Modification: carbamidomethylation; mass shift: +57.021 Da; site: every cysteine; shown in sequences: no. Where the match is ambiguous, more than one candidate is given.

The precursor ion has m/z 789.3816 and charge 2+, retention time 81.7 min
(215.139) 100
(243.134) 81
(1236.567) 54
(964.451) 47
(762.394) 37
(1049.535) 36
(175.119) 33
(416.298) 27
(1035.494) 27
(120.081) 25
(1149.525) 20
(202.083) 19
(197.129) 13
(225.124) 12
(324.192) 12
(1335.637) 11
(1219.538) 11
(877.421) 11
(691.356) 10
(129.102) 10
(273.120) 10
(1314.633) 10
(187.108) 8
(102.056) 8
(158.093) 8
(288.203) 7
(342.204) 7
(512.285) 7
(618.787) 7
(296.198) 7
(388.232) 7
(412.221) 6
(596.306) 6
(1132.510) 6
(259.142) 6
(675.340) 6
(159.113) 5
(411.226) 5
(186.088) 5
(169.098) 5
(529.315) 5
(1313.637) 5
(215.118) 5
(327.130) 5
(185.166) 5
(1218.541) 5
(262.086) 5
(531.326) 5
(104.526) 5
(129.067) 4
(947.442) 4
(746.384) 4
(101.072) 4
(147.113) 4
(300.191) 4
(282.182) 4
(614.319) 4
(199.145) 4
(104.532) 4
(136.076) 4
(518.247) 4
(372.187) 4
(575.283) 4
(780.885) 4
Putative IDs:
- ELVSNASDACDKLR [very high, 99%]
Monoisotopic mass: 1576.7515 Da
Precursor mass error: -1.8 ppm
Bonds covered: 12 of 13
Precursor neutral mass: 1576.749 Da
Order not fixed by the main ion series: E1-L2
Matched peaks: y(1) 175.12; y(2) 288.20; y(3) 416.30; y(4) 531.33; y(5) 691.36; y(6) 762.39; y(7) 877.42; y(8) 964.45; y(9) 1035.49; y(9)++ 518.25; y(10) 1149.53; y(11) 1236.57; y(11)++ 618.79; y(12) 1335.64; b(2) 243.13; b(3) 342.20; b(6) 614.32; y(1)-NH3 158.09; y(10)-NH3 1132.51; y(11)-NH3 1219.54; b(2)-H2O 225.12; b(3)-H2O 324.19; b(4)-H2O 411.23; b(6)-H2O 596.31; a(1) 102.06; a(2) 215.14; int VS-CO 159.11; int VS-H2O 169.10; int NA 186.09; int VS 187.11; int SN 202.08; int SNA 273.12; int LVS-H2O 282.18; int LVS 300.19; int VSNA 372.19

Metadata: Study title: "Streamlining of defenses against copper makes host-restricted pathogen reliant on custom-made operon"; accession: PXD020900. Taxon: Bordetella bronchiseptica. The sample: material: cells; medium: Stainer-Scholte medium. Peptides were produced with trypsin as the protease. MS instrument: Q Exactive.